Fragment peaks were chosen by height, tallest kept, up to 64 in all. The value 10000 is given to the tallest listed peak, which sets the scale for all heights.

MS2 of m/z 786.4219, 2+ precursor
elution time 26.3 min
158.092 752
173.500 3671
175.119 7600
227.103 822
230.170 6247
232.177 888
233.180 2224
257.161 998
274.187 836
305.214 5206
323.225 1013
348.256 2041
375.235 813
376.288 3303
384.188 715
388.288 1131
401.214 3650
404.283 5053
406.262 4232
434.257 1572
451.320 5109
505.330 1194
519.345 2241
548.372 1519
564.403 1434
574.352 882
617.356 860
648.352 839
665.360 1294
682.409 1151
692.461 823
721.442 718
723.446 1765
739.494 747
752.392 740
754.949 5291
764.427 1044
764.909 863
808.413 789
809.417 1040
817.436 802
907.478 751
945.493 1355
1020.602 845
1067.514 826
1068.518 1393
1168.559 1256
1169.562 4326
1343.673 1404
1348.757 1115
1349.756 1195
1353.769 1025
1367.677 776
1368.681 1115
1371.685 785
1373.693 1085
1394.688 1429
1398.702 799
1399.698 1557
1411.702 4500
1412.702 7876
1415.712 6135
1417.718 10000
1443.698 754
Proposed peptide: (+304.21)-VTC(+57.02)VSTGSTTVR
Chance of being right: 0.99
Chemical formula: C58[13C]7H115N17[15N]2O23S; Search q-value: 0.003; Organism: Rattus norvegicus; Observed mass: 1570.829 Da
Peak labels: 175.119 (y1) | 305.214 (cleaved tag) | 404.283 (b1) | 376.288 (a1) | 665.360 (b3) | 1168.559 (y11) | 505.330 (b2) | 764.427 (b4) | 257.161 (y2-NH3) | 274.187 (y2) | 1067.514 (y10) | 375.235 (y3) | 808.413 (y8) | 158.092 (y1-NH3) | 907.478 (y9)

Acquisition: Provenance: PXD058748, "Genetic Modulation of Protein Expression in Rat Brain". The biological material was derived from Rattus norvegicus. Experimental condition: material: whole brain. Cleaved with trypsin. Note that the data were acquired on Orbitrap Fusion with HCD fragmentation.